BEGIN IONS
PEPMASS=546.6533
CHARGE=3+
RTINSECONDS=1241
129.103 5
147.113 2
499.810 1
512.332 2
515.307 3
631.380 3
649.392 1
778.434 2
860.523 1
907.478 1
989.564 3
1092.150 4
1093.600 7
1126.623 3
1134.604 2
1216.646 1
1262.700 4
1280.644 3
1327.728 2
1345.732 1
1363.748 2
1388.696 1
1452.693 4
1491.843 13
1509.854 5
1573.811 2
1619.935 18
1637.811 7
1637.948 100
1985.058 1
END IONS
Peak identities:
  129.103 y1-H2O
  147.113 y1
  512.332 b4
  631.380 b5-H2O
  649.392 b5
  778.434 b6
  860.523 y7
  907.478 b7
  989.564 y8
  1126.623 y9
  1134.604 b9
  1262.700 b10
  1345.732 b11-H2O
  1363.748 b11
  1491.843 b12
  1637.948 parent
Candidate: RLNKHEENLKTKK [0.99]
Mods: none | Chemical formula: C70H124N24O21 | Calculated monoisotopic mass: 1636.9373 Da | Mass error: +0.5 ppm | Share of listed intensity explained: 72% | Backbone bonds with an ion: 8 of 12 | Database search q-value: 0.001

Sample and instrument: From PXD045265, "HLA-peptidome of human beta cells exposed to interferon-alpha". The origin of the sample is Homo sapiens. The sample: strain: ECN90 beta-cell line; material: pancreatic beta cells; treatment: interferon-alpha; fraction: odd HPLC fractions pool. The workflow contained no protease digestion step. Measurements were performed with Q Exactive HF as the instrument.